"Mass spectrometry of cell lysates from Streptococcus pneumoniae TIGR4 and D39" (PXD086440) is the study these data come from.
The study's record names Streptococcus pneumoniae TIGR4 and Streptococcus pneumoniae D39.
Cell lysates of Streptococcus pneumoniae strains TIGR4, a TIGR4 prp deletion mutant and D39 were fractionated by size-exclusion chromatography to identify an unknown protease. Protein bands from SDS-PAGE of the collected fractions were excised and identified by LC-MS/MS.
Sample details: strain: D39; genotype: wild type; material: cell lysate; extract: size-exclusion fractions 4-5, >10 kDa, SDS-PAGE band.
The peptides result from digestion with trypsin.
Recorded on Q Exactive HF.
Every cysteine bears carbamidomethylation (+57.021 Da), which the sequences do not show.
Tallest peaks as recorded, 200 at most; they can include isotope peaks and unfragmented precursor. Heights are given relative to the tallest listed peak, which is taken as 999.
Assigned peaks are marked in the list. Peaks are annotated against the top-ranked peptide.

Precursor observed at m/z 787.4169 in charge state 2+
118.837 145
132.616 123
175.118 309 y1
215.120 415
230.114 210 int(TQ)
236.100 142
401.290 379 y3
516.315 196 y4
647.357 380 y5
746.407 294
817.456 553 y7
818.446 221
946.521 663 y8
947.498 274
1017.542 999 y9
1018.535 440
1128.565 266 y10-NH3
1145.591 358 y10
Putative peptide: VDLTQAEAVMDIIR
Reliability: 99%
Modified residues: none
Calculated monoisotopic mass: 1572.8181 Da
Intensity explained: 68%
Bonds covered: 8 of 13
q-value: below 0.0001
Taxon: Streptococcus pneumoniae
Residues the ladder does not order: V1-T4, A8-V9